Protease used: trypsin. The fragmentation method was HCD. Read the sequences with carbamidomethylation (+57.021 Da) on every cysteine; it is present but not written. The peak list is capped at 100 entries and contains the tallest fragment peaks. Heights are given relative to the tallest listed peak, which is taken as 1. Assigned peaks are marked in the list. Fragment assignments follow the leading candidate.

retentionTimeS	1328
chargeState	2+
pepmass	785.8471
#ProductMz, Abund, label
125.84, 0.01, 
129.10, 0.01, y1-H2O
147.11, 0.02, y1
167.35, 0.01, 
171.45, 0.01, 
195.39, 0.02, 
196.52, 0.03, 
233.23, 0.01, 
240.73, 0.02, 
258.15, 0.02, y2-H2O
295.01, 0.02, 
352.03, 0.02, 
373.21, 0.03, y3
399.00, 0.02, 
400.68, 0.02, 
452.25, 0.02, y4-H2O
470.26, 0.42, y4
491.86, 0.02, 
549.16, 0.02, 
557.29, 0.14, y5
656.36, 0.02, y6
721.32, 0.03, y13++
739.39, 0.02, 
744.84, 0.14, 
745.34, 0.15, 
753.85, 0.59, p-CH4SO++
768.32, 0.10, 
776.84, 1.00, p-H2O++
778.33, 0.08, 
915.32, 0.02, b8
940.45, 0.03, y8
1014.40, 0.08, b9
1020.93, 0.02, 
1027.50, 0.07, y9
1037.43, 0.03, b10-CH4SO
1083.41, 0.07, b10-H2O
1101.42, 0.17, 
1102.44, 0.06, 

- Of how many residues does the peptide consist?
  Peptide length = 14 residues.

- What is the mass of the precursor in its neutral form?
  From (m/z − 1.00728) × 2 we get 1569.680 Da.

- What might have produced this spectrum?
  EGNNESHM[+15.9949]VSPPEK
Match probability: 99%
Other possibilities: nothing close

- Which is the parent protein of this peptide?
  Coiled-coil domain-containing protein 40 (CCDC40, Q4G0X9), residues 24 to 37.

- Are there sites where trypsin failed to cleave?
  Missed cleavages: none.